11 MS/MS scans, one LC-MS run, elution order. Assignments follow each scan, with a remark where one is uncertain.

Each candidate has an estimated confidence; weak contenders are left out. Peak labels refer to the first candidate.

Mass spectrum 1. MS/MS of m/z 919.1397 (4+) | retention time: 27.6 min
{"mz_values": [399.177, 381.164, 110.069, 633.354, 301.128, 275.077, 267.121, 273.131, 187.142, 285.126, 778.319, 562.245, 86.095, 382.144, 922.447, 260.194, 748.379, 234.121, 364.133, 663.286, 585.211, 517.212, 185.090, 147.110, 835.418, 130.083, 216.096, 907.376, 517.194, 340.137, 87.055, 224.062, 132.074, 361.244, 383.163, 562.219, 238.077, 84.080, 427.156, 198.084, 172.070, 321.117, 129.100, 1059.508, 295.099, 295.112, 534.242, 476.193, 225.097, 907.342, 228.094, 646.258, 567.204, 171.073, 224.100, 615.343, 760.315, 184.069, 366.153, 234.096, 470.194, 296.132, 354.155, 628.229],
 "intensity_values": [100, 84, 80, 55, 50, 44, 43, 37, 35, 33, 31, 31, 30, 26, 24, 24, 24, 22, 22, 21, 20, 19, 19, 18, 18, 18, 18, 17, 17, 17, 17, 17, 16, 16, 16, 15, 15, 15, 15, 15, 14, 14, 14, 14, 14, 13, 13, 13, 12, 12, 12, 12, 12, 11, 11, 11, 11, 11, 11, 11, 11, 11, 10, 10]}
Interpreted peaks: {"147.110": "y1 +K", "260.194": "y2 +L", "361.244": "y3 +T", "633.354": "y6 +GTN", "748.379": "y7 +N[Deamidated]", "835.418": "y8 +S", "922.447": "y9 +S", "1059.508": "y10 +H", "399.177": "b3 +NFH", "562.245": "b4 +Y", "663.286": "b5 +T", "778.319": "b6 +D", "907.342": "b7 +E", "129.100": "y1-H2O", "130.083": "y1-NH3", "615.343": "y6-H2O", "381.164": "b3-H2O", "382.144": "b3-NH3", "646.258": "b5-NH3", "760.315": "b6-H2O", "87.055": "a1", "234.121": "a2", "534.242": "a4", "172.070": "int NG", "198.084": "int TN-H2O", "216.096": "int TN", "225.097": "int HS", "273.131": "int HY-CO", "275.077": "int NC[Carbamidomethyl]", "296.132": "int GTH", "301.128": "int HY", "383.163": "int GTHS", "427.156": "int HSSN[Deamidated]", "84.080": "K-NH3 immonium", "86.095": "L/I immonium", "110.069": "H immonium"}
Candidate: NFHYTDENGNGTTINC[Carbamidomethyl]GGSTNSDGTHSSN[Deamidated]GTNTLK 90%
Molecular formula: C146H221N47O63S | Intensity explained: 67% | Backbone bonds with an ion: 13 of 34

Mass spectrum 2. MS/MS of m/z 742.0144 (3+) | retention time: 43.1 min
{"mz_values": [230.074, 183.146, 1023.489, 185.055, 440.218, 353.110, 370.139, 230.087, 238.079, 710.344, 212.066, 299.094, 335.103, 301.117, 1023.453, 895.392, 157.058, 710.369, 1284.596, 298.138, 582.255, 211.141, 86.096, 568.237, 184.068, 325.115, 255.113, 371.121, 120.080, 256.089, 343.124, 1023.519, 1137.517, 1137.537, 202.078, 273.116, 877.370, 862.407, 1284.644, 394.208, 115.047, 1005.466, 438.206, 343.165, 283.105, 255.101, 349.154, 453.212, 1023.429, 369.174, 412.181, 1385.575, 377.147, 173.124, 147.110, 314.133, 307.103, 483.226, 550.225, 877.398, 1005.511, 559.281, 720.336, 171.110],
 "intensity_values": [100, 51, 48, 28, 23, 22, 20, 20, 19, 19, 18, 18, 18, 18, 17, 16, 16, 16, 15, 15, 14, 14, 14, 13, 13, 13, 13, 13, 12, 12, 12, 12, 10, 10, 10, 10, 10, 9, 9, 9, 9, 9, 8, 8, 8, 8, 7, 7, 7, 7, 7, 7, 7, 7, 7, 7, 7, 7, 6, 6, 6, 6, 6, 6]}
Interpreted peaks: {"147.110": "y1 +K", "710.344": "y5", "1023.489": "y8 +PTD", "1137.517": "y9 +N", "1284.596": "y10 +F", "862.407": "y15++", "230.074": "b2 +NN[Deamidated]", "301.117": "b3 +A", "1005.466": "y8-H2O", "720.336": "y12-NH3++", "212.066": "b2-H2O", "283.105": "b3-H2O", "370.139": "b4-H2O", "371.121": "b4-NH3", "483.226": "b5-H2O", "202.078": "a2", "273.116": "a3", "314.133": "int PTD", "343.165": "int LGGD", "377.147": "int DFN", "440.218": "int PLGGD", "550.225": "int DRDY", "86.096": "L/I immonium", "120.080": "F immonium"}
Candidate: NN[Deamidated]ASLPLGGDFNPTDRDYEK 55%; alternatively N[Deamidated]NASLPLGGDFNPTDRDYEK 35%
The site of the modification is ambiguous.

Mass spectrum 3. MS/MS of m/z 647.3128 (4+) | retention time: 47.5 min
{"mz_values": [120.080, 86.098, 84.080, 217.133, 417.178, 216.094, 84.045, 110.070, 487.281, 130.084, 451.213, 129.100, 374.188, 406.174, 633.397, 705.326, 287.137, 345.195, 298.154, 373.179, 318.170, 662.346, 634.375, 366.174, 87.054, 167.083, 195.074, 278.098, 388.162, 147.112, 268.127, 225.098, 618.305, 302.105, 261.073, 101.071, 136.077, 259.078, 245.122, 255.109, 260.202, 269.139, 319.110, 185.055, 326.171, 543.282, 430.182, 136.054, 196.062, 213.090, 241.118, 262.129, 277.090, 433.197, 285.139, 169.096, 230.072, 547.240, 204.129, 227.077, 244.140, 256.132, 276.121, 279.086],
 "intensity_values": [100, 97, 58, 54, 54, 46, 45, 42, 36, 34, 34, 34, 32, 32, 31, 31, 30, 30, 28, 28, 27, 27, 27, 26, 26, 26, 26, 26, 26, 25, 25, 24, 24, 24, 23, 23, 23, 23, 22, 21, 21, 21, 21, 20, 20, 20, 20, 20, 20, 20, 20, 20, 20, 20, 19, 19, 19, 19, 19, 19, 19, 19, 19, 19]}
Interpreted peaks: {"147.112": "y1 +K", "204.129": "y2 +G", "318.170": "y3 +N", "433.197": "y4 +D", "547.240": "y5 +N", "618.305": "y6 +A", "705.326": "y7 +S", "216.094": "b2 +TN", "287.137": "b3 +A", "129.100": "y1-H2O", "130.084": "y1-NH3", "451.213": "y9-H2O++", "417.178": "int PFGD", "430.182": "int KN[Deamidated]GE", "84.045": "E-H2O immonium", "84.080": "K-NH3 immonium", "86.098": "L/I immonium", "87.054": "N immonium", "101.071": "Q immonium", "120.080": "F immonium", "136.077": "Y immonium"}
Candidate: TNAYKN[Deamidated]GELFQVPFGDVSANDNGK 60%; alternatively TNAYKNGELFQVPFGDVSANDNGK selected as M+1 10%
The extra dalton could be deamidation or an isotope peak.

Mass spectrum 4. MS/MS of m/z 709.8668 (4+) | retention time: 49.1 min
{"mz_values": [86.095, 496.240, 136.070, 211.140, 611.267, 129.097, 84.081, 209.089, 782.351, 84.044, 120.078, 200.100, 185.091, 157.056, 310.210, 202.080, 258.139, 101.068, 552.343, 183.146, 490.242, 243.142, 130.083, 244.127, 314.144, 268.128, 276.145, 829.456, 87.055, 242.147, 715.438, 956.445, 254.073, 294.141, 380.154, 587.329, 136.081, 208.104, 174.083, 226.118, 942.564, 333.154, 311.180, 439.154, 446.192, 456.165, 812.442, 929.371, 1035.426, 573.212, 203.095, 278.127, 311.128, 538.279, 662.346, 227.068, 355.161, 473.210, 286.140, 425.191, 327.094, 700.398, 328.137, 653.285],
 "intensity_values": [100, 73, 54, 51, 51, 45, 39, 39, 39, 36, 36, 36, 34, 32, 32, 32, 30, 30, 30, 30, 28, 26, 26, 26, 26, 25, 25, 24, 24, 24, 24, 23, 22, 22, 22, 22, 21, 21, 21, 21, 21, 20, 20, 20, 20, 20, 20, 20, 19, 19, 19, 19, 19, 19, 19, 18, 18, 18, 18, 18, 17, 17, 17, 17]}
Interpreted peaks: {"276.145": "y2 +EK", "496.240": "y4 +GY", "611.267": "y5 +N[Deamidated]", "782.351": "y7 +GN", "929.371": "y8 +M[Oxidation]", "243.142": "b2 +NK", "552.343": "b5 +PLV", "715.438": "b6 +Y", "829.456": "b7 +N", "942.564": "b8 +I", "130.083": "y1-NH3", "258.139": "y2-H2O", "456.165": "y8-H2O++", "226.118": "b2-NH3", "812.442": "b7-NH3", "87.055": "a1", "310.210": "int PLV", "314.144": "int AQN", "700.398": "int PLVYNI", "84.044": "E-H2O immonium", "84.081": "K-NH3 immonium", "86.095": "L/I immonium", "101.068": "Q immonium"}
Candidate: NKPLVYNILQAQNIQGLM[Oxidation]GNN[Deamidated]GYEK 85%
Molecular formula: C124H198N34O40S | Intensity explained: 43% | Backbone bonds with an ion: 10 of 24

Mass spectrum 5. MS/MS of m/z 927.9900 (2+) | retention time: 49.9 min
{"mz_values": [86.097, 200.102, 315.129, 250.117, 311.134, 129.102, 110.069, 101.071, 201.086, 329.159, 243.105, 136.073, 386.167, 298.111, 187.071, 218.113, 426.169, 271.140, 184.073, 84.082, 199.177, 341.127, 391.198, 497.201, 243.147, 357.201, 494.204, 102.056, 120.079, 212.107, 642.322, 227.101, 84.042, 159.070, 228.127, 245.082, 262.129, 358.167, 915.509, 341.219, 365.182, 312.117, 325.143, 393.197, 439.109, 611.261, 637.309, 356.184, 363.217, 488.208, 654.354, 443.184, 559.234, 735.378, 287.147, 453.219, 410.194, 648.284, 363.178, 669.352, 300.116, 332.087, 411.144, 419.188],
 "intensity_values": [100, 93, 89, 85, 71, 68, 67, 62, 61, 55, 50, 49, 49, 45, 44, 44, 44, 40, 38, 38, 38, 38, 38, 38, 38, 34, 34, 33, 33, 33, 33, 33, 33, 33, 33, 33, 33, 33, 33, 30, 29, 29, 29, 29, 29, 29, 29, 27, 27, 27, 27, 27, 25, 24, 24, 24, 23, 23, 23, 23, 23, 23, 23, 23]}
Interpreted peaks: {"187.071": "b2 +N[Deamidated]A", "315.129": "b3 +Q", "386.167": "b4 +A", "129.102": "y1-H2O", "497.201": "b5-NH3", "358.167": "a4", "84.042": "E-H2O immonium", "84.082": "K-NH3 immonium", "86.097": "L/I immonium", "101.071": "Q immonium", "102.056": "E immonium"}
Candidate: N[Deamidated]AQAQAEILNQAEQVVK 65%

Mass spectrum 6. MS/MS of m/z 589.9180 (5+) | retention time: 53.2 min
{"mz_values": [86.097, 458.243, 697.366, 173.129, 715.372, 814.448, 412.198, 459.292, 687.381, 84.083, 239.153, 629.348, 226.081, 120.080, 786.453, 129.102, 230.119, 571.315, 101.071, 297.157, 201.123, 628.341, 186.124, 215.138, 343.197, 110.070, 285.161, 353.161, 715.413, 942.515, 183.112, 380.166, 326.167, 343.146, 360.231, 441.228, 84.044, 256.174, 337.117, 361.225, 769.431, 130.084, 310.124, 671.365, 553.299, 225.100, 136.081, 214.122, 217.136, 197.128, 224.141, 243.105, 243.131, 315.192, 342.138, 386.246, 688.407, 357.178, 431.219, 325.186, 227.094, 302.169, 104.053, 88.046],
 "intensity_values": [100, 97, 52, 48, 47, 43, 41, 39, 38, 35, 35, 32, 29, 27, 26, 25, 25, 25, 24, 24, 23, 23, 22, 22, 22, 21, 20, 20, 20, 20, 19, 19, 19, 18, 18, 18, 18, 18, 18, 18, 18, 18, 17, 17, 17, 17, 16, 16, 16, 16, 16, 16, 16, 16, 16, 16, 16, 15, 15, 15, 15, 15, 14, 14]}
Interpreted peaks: {"360.231": "y3 +NVK", "459.292": "y4 +V", "688.407": "y6 +TQ", "715.413": "y13++", "256.174": "b2 +VR", "343.197": "b3 +S", "458.243": "b4 +D", "571.315": "b5 +L", "628.341": "b6 +G", "715.372": "b7 +S", "814.448": "b8 +V", "942.515": "b9 +Q", "129.102": "y1-H2O", "130.084": "y1-NH3", "671.365": "y6-NH3", "239.153": "b2-NH3", "120.080": "b2-NH3++", "325.186": "b3-H2O", "553.299": "b5-H2O", "697.366": "b7-H2O", "687.381": "a7", "786.453": "a8", "173.129": "int IS-CO", "183.112": "int IS-H2O", "186.124": "int VN-CO", "197.128": "int IT-H2O", "201.123": "int IS", "214.122": "int VN", "215.138": "int IT", "230.119": "int TQ", "302.169": "int IST", "84.044": "Q-NH3 immonium", "84.083": "K-NH3 immonium", "86.097": "L/I immonium", "101.071": "Q immonium", "104.053": "M immonium", "629.348": "b6 isotope"}
Candidate: VRSDLGSVQNQMISTVNNISITQVNVK selected as M+1 40%; alternatively VRSDLGSVQNQMISTVN[Deamidated]NISITQVNVK 15%; alternatively VRSDLGSVQNQMISTVNN[Deamidated]ISITQVNVK 15%; alternatively VRSDLGSVQN[Deamidated]QMISTVNNISITQVNVK 10%

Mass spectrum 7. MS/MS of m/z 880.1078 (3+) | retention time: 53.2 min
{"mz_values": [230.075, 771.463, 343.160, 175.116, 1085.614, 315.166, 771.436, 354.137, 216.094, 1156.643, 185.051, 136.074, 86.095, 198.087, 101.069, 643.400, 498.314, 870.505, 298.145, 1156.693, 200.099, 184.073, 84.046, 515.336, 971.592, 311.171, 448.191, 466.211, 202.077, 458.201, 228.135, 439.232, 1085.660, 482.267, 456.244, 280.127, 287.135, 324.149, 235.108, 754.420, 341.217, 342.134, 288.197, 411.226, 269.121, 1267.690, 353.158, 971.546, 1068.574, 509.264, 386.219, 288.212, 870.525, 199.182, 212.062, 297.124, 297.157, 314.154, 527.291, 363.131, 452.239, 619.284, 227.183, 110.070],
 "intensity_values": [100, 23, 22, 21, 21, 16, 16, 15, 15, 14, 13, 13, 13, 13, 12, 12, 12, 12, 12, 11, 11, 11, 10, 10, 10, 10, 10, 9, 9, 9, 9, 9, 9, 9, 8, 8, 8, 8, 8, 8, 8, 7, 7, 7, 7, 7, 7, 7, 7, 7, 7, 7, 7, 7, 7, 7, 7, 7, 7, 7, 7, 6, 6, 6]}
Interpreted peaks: {"175.116": "y1 +R", "288.197": "y2 +L", "515.336": "y4 +NI", "643.400": "y5 +Q", "771.436": "y6 +Q", "386.219": "y6++", "870.525": "y7 +V", "971.546": "y8 +T", "1085.614": "y9 +N", "1156.643": "y10 +A", "230.075": "b2 +NN[Deamidated]", "343.160": "b3 +I", "456.244": "b4 +L", "527.291": "b5 +A", "498.314": "y4-NH3", "754.420": "y6-NH3", "1068.574": "y9-NH3", "1267.690": "y11-NH3", "212.062": "b2-H2O", "439.232": "b4-NH3", "509.264": "b5-H2O", "202.077": "a2", "315.166": "a3", "198.087": "int QS-H2O", "200.099": "int AQ", "216.094": "int QS", "228.135": "int VQ", "235.108": "int YA", "269.121": "int AQS-H2O", "287.135": "int AQS", "341.217": "int NIL", "363.131": "int M[Oxidation]SQ", "84.046": "Q-NH3 immonium", "86.095": "L/I immonium", "101.069": "Q immonium", "136.074": "Y immonium"}
Candidate: NN[Deamidated]ILAQSGSYAM[Oxidation]SQANTVQQNILR 50%; alternatively N[Deamidated]NILAQSGSYAM[Oxidation]SQANTVQQNILR 45%
The site of the modification is ambiguous.

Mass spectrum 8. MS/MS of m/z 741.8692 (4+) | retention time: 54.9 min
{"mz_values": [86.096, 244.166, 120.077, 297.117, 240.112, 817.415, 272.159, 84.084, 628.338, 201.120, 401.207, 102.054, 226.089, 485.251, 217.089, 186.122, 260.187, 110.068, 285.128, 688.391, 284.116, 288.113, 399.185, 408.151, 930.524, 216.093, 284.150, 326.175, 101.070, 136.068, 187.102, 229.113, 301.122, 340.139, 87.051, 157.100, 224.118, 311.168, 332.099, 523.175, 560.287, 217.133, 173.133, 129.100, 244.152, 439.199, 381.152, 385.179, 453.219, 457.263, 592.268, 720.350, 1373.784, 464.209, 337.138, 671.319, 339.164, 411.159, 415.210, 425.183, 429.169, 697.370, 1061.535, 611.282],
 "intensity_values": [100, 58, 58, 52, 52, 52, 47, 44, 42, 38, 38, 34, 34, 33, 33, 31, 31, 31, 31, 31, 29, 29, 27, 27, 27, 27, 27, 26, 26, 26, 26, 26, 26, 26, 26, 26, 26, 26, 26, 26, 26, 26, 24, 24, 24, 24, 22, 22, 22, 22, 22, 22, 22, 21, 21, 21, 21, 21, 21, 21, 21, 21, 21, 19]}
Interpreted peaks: {"260.187": "y2 +IK", "560.287": "y5 +GQD", "688.391": "y6 +Q", "817.415": "y7 +E", "930.524": "y8 +I", "1061.535": "y9 +M", "272.159": "b2 +[Carbamidomethyl]-TI", "401.207": "b3 +E", "628.338": "b5 +NI", "129.100": "y1-H2O", "671.319": "y6-NH3", "611.282": "b5-NH3", "244.166": "a2", "429.169": "int QGQD", "84.084": "K-NH3 immonium", "86.096": "L/I immonium", "101.070": "Q immonium", "102.054": "E immonium"}
Candidate: [Carbamidomethyl]-TIENITTSIQGVSSQSEAMIEQGQDIK 35%

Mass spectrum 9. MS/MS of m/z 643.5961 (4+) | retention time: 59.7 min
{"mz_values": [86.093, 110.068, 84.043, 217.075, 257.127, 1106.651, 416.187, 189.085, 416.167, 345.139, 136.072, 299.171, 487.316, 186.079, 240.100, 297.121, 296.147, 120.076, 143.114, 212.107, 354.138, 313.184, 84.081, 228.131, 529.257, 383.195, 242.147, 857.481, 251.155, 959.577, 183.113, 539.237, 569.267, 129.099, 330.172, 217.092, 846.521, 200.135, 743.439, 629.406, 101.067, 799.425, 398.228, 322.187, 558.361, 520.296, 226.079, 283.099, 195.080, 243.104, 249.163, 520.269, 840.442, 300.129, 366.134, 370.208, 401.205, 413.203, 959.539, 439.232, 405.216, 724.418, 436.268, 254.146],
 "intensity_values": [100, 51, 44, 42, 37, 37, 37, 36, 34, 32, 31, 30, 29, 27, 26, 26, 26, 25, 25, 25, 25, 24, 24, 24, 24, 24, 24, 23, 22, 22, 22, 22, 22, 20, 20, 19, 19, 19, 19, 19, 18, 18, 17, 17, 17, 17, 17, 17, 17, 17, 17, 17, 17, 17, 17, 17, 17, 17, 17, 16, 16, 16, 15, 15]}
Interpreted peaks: {"487.316": "y4", "558.361": "y5 +A", "629.406": "y6 +A", "743.439": "y7 +N", "857.481": "y8 +N", "217.075": "b2 +SE", "345.139": "b3 +Q", "416.187": "b4 +A", "529.257": "b5 +I", "129.099": "y1-H2O", "840.442": "y8-NH3", "189.085": "a2", "84.043": "E-H2O immonium", "84.081": "K-NH3 immonium"}
Candidate: SEQAIQYLQGQQNILNNAANLLK 90%
Molecular formula: C111H183N33O37 | Intensity explained: 25% | Backbone bonds with an ion: 9 of 22

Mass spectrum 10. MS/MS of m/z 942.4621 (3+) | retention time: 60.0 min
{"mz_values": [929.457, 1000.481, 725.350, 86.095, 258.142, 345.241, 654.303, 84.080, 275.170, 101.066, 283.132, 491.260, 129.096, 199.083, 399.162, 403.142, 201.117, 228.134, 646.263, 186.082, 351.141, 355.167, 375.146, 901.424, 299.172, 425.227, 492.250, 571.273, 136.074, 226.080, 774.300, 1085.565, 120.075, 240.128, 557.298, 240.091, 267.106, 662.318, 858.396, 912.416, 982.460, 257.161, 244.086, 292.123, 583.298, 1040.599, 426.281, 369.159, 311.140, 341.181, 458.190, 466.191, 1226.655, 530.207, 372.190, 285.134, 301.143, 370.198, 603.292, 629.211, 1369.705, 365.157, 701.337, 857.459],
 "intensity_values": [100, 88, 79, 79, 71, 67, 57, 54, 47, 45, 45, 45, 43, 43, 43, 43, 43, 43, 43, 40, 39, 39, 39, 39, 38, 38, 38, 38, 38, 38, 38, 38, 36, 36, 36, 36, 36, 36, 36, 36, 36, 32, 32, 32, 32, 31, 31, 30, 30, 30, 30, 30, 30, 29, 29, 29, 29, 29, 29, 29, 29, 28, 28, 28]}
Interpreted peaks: {"275.170": "y2 +QK", "491.260": "y4 +TD", "654.303": "y5 +Y", "725.350": "y6 +A", "646.263": "b6", "858.396": "b8 +LV", "929.457": "b9 +A", "1000.481": "b10 +A", "557.298": "b11++ +I", "257.161": "y2-H2O", "258.142": "y2-NH3", "372.190": "y3-H2O", "629.211": "b6-NH3", "912.416": "b9-NH3", "982.460": "b10-H2O", "492.250": "b10-NH3++", "299.172": "int AIN", "426.281": "int GRLV", "84.080": "K-NH3 immonium", "86.095": "L/I immonium", "136.074": "Y immonium"}
Candidate: N[Deamidated]DSDGRLVAAINAVTSETGVEAYTDQK 85%
Molecular formula: C117H189N33O48 | Intensity explained: 40% | Backbone bonds with an ion: 9 of 26

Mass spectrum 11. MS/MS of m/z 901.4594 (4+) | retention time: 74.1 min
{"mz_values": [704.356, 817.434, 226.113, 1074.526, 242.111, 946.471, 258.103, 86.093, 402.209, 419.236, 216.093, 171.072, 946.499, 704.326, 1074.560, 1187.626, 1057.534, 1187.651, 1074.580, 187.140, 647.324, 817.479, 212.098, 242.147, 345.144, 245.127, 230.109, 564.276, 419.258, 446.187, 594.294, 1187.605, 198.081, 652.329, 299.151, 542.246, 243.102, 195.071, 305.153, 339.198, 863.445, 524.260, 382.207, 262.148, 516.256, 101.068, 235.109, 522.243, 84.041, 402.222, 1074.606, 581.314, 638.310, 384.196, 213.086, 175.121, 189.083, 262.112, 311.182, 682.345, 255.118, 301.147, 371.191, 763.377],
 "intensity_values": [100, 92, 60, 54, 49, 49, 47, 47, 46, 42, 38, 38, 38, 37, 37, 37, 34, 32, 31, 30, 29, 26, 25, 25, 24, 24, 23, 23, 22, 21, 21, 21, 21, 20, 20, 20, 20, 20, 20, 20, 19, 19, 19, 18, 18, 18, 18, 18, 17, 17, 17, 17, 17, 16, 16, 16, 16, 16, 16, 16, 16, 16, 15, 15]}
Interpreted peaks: {"175.121": "y1 +R", "419.236": "y3 +PF", "647.324": "y5 +NN", "704.356": "y6 +G", "817.434": "y7 +L", "946.471": "y8 +E", "1074.526": "y9 +Q", "1187.626": "y10 +I", "594.294": "y10++", "230.109": "b3 +ASA", "301.147": "b4 +A", "305.153": "y2-NH3", "402.209": "y3-NH3", "516.256": "y4-NH3", "1057.534": "y9-NH3", "212.098": "b3-H2O", "258.103": "int AAD", "339.198": "int PQL", "345.144": "int SAAD", "371.191": "int IQE", "101.068": "Q immonium"}
Candidate: ASAADFNNQTPQLDQAQTLANTLIQELGNNPFR selected as M+2 70%; alternatively ASAADFN[Deamidated]NQTPQLDQAQTLANTLIQELGNNPFR selected as M+1 5%; alternatively ASAADFNNQTPQLDQAQTLAN[Deamidated]TLIQELGNNPFR selected as M+1 5%
The extra dalton could be deamidation or an isotope peak.

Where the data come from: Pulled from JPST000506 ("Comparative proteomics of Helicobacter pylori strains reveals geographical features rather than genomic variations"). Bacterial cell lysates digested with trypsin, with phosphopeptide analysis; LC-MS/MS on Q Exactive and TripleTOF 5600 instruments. The sample: organism: Helicobacter pylori. Enzymatic digestion was performed using trypsin.